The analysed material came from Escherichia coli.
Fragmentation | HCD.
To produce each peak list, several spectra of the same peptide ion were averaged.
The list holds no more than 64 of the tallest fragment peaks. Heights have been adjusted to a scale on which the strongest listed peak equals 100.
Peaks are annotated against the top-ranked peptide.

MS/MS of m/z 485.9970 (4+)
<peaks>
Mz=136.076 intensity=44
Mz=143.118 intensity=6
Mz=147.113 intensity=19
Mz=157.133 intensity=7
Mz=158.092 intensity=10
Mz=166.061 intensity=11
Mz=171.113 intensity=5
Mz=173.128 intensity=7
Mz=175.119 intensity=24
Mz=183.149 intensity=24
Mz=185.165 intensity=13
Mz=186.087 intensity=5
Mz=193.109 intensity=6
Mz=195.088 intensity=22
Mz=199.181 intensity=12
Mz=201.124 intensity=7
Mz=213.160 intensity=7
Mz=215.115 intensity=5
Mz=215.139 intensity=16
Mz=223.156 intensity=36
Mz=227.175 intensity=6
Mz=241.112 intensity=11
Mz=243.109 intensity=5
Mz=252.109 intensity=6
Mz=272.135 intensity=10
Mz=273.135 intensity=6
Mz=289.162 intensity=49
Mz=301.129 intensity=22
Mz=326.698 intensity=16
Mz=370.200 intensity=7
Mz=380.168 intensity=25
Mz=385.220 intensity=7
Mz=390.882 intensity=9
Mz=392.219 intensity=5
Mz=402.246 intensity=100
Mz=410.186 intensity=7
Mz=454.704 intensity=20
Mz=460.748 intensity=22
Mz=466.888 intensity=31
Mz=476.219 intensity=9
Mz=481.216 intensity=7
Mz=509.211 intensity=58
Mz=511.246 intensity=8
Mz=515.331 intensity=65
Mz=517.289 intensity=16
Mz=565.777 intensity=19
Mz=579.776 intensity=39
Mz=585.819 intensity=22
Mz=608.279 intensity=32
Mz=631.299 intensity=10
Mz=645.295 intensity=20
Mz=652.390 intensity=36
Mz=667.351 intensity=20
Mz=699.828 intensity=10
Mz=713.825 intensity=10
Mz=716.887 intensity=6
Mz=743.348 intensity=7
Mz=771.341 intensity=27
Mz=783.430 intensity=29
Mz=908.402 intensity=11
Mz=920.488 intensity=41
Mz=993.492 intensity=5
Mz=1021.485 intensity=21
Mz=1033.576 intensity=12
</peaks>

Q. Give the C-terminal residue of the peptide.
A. Arginine (R).

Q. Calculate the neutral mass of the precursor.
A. From (m/z − 1.00728) × 4 we get 1939.959 Da.

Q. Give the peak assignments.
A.
imm(Y)	136.08
int. LG-CO	143.12
y1-NH3	158.09
int. LG	171.11
y1	175.12
int. GQ	186.09
b2	195.09
int. LL-CO	199.18
y2-NH3	215.12
int. LL	227.18
int. GGQ	243.11
b3	252.11
y3-NH3	272.14
int. YH-CO	273.14
y3	289.16
int. YH	301.13
y6 2+	326.70
b4	380.17
y4-NH3	385.22
y10 3+	390.88
y7 2+	392.22
y4	402.25
b8 2+	454.70
y8 2+	460.75
b12 3+	476.22
a5	481.22
b5	509.21
b9 2+	511.25
y5	515.33
y9 2+	517.29
b10 2+	579.78
y10 2+	585.82
b6	608.28
b11 2+	645.30
y6	652.39
y11 2+	667.35
b12 2+	713.83
y12 2+	716.89
a7	743.35
b7	771.34
y7	783.43
b8	908.40
y8	920.49
a9	993.49
b9	1021.49
y9	1033.58

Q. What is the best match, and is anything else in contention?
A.
- HGGQEVYHIHMHLLGGR: confident

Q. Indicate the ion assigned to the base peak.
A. The ion y4 gives the peak at m/z 402.246; it corresponds to the last 4 residues (LGGR), charge 1+.

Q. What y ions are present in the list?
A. y1, y3, y4, y5, y6, y7, y8, y9, y10, y11 and y12.